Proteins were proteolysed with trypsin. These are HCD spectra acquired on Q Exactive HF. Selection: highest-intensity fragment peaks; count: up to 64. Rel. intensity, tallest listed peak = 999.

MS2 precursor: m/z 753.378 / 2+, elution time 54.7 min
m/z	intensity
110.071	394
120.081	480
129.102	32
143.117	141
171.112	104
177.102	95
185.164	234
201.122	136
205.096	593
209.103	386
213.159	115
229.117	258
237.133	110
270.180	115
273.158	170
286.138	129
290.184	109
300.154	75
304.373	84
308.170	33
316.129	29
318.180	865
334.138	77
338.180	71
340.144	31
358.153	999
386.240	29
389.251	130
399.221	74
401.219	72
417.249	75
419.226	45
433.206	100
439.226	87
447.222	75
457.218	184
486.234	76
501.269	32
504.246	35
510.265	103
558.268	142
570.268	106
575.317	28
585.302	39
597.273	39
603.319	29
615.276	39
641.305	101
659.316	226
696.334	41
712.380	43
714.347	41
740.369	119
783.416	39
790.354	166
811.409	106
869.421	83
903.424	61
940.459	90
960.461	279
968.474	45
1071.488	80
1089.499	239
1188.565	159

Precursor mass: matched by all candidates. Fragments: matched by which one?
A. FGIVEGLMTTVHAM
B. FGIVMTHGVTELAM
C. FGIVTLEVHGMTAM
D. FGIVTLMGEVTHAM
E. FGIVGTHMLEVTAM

The answer is A.

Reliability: 99%
Identified fragments: imm(H) (110.07), imm(F) (120.08), internal GI-CO (143.12), internal GI (171.11), a2+ (177.10), internal IV-CO (185.16), internal TV (201.12), b2+ (205.10), internal HA (209.10), internal IV (213.16), internal VE (229.12), internal VH (237.13), internal GIV (270.18), internal VEG (286.14), a3+ (290.18), internal EGL (300.15), internal VHA (308.17), b3+ (318.18), internal TVH (338.18), y3-H2O+ (340.14), y3+ (358.15), a4+ (389.25), internal GIVE (399.22), b4+ (417.25), internal TTVH (439.23), internal LMTT (447.22), y4+ (457.22), y5+ (558.27), b6-H2O+ (585.30), y6-H2O+ (641.31), y6+ (659.32), y7+ (790.35), y9+ (960.46), y10-H2O+ (1071.49), y10+ (1089.50), y11+ (1188.57)